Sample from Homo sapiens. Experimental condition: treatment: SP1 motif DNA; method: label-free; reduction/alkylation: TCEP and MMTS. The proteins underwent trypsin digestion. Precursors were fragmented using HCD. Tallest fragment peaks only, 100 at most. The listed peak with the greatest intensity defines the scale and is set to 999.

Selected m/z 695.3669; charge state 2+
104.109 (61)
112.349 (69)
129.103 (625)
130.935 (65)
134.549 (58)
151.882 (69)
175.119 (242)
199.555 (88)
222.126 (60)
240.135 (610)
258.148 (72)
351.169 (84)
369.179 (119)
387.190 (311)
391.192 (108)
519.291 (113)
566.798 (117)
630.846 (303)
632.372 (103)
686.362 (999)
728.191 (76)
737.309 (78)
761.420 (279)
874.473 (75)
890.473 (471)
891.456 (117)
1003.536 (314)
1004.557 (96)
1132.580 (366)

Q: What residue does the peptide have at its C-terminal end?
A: R, arginine.

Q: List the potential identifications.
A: EKEIEELKSER - confident, 99%

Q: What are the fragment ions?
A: y1 at 175.119, b2-H2O at 240.135, b2 at 258.148, b3-H2O at 369.179, b3 at 387.190, y3 at 391.192, y4 at 519.291, y9++ at 566.798, y10++ at 630.846, y5 at 632.372, prec-H2O++ at 686.362, y6 at 761.420, y7 at 890.473, y8 at 1003.536, y9 at 1132.580

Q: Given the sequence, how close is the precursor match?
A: The mass error is +3.3 ppm, as the calculated m/z is 695.3646.

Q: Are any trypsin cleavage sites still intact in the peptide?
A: 2, after K2 and K8.